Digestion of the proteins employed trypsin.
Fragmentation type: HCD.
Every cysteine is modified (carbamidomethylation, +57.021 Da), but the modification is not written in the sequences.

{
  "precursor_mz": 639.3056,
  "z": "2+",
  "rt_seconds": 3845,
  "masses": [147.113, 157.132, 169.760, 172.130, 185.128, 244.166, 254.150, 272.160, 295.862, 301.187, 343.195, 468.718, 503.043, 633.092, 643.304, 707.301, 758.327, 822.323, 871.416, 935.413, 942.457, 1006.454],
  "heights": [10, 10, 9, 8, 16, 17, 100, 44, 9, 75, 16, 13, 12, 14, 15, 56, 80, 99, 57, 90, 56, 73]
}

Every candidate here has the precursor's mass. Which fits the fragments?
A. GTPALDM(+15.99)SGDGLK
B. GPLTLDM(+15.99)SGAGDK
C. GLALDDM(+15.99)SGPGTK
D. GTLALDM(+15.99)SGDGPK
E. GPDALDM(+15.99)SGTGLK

D: GTLALDM(+15.99)SGDGPK. Matched b and y ions: 1 for A, 1 for B, 1 for C, 9 for D and 1 for E.

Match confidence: 99%
Peak labels: 147.11 y1+ | 157.13 int(LA-CO) | 185.13 int(LA) | 244.17 y2+ | 254.15 b3-H2O+ | 272.16 b3+ | 301.19 y3+ | 343.20 b4+ | 643.30 y7-CH4SO+ | 707.30 y7+ | 758.33 y8-CH4SO+ | 822.32 y8+ | 871.42 y9-CH4SO+ | 935.41 y9+ | 942.46 y10-CH4SO+ | 1006.45 y10+